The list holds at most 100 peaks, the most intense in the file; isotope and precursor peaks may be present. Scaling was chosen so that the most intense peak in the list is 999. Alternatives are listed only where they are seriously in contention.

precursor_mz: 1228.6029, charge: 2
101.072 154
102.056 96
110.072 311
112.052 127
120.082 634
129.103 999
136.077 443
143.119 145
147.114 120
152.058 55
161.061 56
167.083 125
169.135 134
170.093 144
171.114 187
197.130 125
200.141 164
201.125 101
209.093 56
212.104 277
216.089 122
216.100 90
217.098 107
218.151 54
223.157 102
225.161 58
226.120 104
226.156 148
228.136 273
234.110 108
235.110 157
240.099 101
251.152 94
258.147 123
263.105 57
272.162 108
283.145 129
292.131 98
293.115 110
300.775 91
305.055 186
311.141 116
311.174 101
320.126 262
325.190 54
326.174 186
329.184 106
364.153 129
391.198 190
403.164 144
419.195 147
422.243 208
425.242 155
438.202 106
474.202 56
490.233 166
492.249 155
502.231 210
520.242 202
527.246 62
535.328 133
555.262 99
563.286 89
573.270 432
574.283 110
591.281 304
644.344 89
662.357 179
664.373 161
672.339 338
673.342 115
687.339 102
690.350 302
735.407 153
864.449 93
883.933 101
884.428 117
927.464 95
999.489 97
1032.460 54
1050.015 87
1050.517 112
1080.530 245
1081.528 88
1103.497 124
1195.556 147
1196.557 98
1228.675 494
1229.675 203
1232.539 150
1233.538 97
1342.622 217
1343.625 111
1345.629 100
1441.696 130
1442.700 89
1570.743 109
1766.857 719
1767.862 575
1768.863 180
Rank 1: AVTN[+0.9840]FGVPVEVFDSEEAEIFQK - firm, 98%
Intensity explained: 53%
Cleavages seen: 15 of 21
Protein match: Bromodomain-containing protein 7 (BRD7, Q9NPI1)
Fragment matches: 101.072 (imm(Q)), 102.056 (imm(E)), 120.082 (imm(F)), 129.103 (y1-H2O), 143.119 (a2), 147.114 (y1), 171.114 (b2), 258.147 (y2-NH3), 272.162 (b3), 320.126 (internal N[+0.9840]FG), 326.174 (internal PVE), 364.153 (internal TN[+0.9840]F), 419.195 (internal N[+0.9840]FGV), 422.243 (y3), 425.242 (internal VPVE), 535.328 (y4), 563.286 (a6), 573.270 (b6-H2O), 591.281 (b6), 662.357 (a7), 664.373 (y5), 672.339 (b7-H2O), 673.342 (b7-H2O M+1), 687.339 (internal PVEVFD), 690.350 (b7), 735.407 (y6), 864.449 (y7), 883.933 (y15^2), 884.428 (y15^2 M+1), 1080.530 (y9), 1081.528 (y9 M+1), 1195.556 (y10), 1196.557 (y10 M+1), 1342.622 (y11), 1343.625 (y11 M+1), 1441.696 (y12), 1442.700 (y12 M+1), 1570.743 (y13), 1766.857 (y15), 1767.862 (y15 M+1), 1768.863 (y15 M+2)

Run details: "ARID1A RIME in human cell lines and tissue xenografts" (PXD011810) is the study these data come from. The sample was taken from Homo sapiens. Experimental condition: treatment: BRG1 immunoprecipitation; extract: chromatin-bound proteins (RIME); method: Q Exactive HF, data-dependent MS2, label-free. Proteins were digested with trypsin. Method used for fragmentation: HCD.